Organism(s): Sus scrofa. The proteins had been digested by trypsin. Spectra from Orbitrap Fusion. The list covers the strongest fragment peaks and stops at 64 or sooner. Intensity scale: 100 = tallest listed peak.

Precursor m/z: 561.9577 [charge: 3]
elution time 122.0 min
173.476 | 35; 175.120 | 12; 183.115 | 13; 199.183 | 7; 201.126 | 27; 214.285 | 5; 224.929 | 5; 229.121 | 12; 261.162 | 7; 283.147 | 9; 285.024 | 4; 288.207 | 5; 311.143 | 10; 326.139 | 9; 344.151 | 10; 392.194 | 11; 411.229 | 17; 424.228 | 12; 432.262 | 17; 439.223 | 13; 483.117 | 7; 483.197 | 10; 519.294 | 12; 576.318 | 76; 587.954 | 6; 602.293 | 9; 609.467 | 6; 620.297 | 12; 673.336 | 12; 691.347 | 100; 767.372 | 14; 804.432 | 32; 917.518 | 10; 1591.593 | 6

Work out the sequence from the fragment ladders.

Charge 3+ and m/z 561.9577 put the neutral mass of the precursor at 1682.851 Da.

Series: y; read from: C-terminus; start: water plus a proton (19.018):
y1 175.120: +156.102 = R
y2 288.207: +113.087 = L/I
y4 432.262: +144.055 = a gap consistent with G + S
y5 519.294: +87.032 = S
y6 576.318: +57.024 = G
y7 691.347: +115.029 = D
y8 804.432: +113.085 = L/I
y9 917.518: +113.086 = L/I
How far from the last y ion to MH+? 766.34 = an unresolved gap

The b ladder begins at 1.007 (a proton) and is read from the N-terminus:
b2 229.121: +228.114 = a gap consistent with D + L/I, or E + V
b3 344.151: +115.030 = D
b5 620.297: +276.146 = a gap consistent with L/I + Y
b6 767.372: +147.075 = F

That gives {228.114}D{276.146}FLLDGS{144.055}LR; these steps do not settle the rest. Any L could be I.

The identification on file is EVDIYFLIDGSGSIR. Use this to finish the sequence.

228.114: EV, 228.111 by calculation
276.146: IY, 276.147 by calculation
144.055: GS, 144.053 by calculation
Total: 1682.852 Da calculated, 1682.851 Da from the precursor.

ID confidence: secure
Ion assignments:
m/z 175.120: y1
m/z 288.207: y2
m/z 432.262: y4
m/z 519.294: y5
m/z 576.318: y6
m/z 691.347: y7
m/z 804.432: y8
m/z 917.518: y9
m/z 229.121: b2
m/z 344.151: b3
m/z 620.297: b5
m/z 767.372: b6
m/z 673.336: y7-H2O
m/z 326.139: b3-H2O
m/z 439.223: b4-H2O
m/z 602.293: b5-H2O
m/z 201.126: a2
m/z 261.162: internal FL
m/z 283.147: internal YF-CO
m/z 311.143: internal YF
m/z 424.228: internal IYF